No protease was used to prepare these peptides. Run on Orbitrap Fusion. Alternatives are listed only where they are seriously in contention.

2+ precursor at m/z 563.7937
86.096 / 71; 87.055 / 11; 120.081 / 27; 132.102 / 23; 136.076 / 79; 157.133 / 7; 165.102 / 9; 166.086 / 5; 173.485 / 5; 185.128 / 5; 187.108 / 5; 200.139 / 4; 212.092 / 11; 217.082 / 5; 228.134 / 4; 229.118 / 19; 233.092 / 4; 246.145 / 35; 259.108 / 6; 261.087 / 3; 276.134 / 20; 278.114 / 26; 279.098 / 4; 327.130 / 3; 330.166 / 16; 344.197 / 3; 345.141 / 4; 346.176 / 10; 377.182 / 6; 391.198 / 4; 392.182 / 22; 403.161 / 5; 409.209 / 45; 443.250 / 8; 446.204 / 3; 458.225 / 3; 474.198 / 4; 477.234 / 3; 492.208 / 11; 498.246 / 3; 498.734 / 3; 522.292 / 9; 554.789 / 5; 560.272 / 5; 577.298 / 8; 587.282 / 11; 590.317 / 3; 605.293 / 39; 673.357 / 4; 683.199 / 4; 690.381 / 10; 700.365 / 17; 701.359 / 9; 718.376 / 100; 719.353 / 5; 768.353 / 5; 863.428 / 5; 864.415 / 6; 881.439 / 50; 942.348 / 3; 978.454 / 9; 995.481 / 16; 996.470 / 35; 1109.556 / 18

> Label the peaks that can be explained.
132.102 -> y1 +L, 246.145 -> y2 +N, 409.209 -> y3 +Y, 522.292 -> y4 +I, 276.134 -> b2 +FQ, 377.182 -> b3 +T, 492.208 -> b4 +D, 605.293 -> b5 +L, 718.376 -> b6 +I, 881.439 -> b7 +Y, 995.481 -> b8 +N, 228.134 -> y2-H2O, 229.118 -> y2-NH3, 391.198 -> y3-H2O, 392.182 -> y3-NH3, 259.108 -> b2-NH3, 474.198 -> b4-H2O, 587.282 -> b5-H2O, 700.365 -> b6-H2O, 863.428 -> b7-H2O, 864.415 -> b7-NH3, 978.454 -> b8-NH3, 577.298 -> a5, 690.381 -> a6, 554.789 -> parent-H2O 2+, 217.082 -> internal-TD, 278.114 -> internal-YN, 327.130 -> internal-QTD-H2O, 330.166 -> internal-TDL, 345.141 -> internal-QTD, 443.250 -> internal-TDLI, 458.225 -> internal-QTDL, 86.096 -> immonium L/I, 87.055 -> immonium N, 120.081 -> immonium F, 136.076 -> immonium Y

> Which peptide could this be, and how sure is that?
1) FQTDLIYNL: 99%